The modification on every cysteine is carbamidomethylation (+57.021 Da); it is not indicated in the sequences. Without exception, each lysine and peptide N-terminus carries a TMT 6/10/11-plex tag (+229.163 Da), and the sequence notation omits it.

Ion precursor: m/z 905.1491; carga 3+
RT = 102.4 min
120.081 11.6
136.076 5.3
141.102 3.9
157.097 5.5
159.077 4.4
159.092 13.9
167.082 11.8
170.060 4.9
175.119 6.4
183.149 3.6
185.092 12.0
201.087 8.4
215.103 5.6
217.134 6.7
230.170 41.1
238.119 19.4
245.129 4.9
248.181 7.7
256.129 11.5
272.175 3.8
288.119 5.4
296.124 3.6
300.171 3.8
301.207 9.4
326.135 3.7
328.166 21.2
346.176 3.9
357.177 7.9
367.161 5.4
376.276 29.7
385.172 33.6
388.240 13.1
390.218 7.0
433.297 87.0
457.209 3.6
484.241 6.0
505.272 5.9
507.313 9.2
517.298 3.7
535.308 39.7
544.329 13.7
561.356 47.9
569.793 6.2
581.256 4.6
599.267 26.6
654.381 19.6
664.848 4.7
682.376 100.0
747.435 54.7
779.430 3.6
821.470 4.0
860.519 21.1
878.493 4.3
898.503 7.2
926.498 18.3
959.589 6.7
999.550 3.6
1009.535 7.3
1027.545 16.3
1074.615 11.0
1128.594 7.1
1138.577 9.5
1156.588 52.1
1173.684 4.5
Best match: ASFFPFTEPSAEVDVLWQGK
Match probability: 0.99
Elemental formula: C123[13C]8H191N25[15N]2O35; Calculated mass: 2712.4205 Da; Error: +1.8 ppm; Backbone bonds with an ion: 16 of 19; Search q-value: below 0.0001; Observed mass: 2712.425 Da; Residues whose order the peaks leave open: P9-E12
Fragment ions: y1 +K = 376.276; y2 +G = 433.297; y3 +Q = 561.356; y4 +W = 747.435; y5 +L = 860.519; y6 +V = 959.589; y7 +D = 1074.615; y8 +V = 1173.684; b1 +A = 301.207; b2 +S = 388.240; b3 +F = 535.308; b4 +F = 682.376; b5 +P = 779.430; b6 +F = 926.498; b7 +T = 1027.545; b8 +E = 1156.588; y3-NH3 = 544.329; b3-H2O = 517.298; b7-H2O = 1009.535; b8-H2O = 1138.577; a3 = 507.313; a4 = 654.381; a6 = 898.503; a7 = 999.550; a8 = 1128.594; int(PS-CO) = 157.097; int(SA) = 159.077; int(PS-H2O) = 167.082; int(PS) = 185.092; int(AE) = 201.087; int(VD) = 215.103; int(FP-CO) = 217.134; int(PSA-H2O) = 238.119; int(FP) = 245.129; int(PSA) = 256.129; int(LW-CO) = 272.175; int(SAE) = 288.119; int(LW) = 300.171; int(PFT-H2O) = 328.166; int(PFT) = 346.176; int(EPSA) = 385.172; int(PSAEV) = 484.241; int(PSAEVD) = 599.267; imm F = 120.081; imm W = 159.092; tag ion = 230.170

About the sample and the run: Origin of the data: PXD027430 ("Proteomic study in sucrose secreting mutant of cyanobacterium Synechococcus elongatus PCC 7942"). This sample is of Synechococcus elongatus PCC 7942 = FACHB-805 origin. Sample details: strain: PCC 7942. Peptides were produced with trypsin as the protease. Instrument | Q Exactive HF.